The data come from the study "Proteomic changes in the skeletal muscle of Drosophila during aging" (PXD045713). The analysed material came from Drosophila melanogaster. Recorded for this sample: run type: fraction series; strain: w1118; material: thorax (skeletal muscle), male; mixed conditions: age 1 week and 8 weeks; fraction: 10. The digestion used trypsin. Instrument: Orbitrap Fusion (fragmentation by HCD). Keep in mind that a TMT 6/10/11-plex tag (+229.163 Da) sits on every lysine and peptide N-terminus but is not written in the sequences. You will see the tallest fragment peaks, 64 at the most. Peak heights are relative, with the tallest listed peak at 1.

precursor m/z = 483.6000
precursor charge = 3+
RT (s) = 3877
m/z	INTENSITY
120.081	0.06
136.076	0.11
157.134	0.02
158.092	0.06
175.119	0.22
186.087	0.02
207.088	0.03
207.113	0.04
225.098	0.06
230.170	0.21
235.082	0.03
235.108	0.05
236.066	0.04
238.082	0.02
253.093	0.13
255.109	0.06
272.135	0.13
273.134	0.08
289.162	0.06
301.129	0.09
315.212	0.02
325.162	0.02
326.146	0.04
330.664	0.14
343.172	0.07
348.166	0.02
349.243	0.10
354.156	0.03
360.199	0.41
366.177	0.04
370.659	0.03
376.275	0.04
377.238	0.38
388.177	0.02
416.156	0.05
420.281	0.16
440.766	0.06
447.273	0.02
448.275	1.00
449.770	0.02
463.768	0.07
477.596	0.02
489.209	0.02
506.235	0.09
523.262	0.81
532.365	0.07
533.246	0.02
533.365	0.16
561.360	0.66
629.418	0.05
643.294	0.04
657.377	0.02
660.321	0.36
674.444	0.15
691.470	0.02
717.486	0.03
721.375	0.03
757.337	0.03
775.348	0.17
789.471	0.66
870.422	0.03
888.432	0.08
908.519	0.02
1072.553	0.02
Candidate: FAILDHYANR (99%)
Chemical formula: C64[13C]4H102N17[15N]O17
Explained intensity: 90%
Backbone bonds with an ion: 9 of 9
Protein: RH40246p (Dmel\CG5612, Q8SXF2)
Position in protein: 260-269
Protein's organism: Drosophila melanogaster
Precursor neutral mass: 1447.778 Da
Order not fixed by the main ion series: none
Peak identities: 120.081 (Imm-F), 136.076 (Imm-Y), 158.092 (y1-17), 175.119 (y1), 186.087 (int AN), 207.113 (int YA-28), 225.098 (int DH-28), 230.170 (cleaved tag), 235.108 (int YA), 253.093 (int DH), 272.135 (y2-17), 273.134 (int HY-28), 289.162 (y2), 301.129 (int HY), 330.664 (y5^2+), 343.172 (y3-17), 349.243 (a1), 360.199 (y3), 366.177 (int LDH), 377.238 (b1), 388.177 (y6^2+), 416.156 (int DHY), 420.281 (a2), 448.275 (b2), 463.768 (b6^2+), 477.596 (precursor-18^3+), 506.235 (y4-17), 523.262 (y4), 533.365 (a3), 561.360 (b3), 643.294 (y5-17), 660.321 (y5), 674.444 (b4), 757.337 (y6-18), 775.348 (y6), 789.471 (b5), 870.422 (y7-18), 888.432 (y7), 908.519 (b6-18), 1072.553 (y9)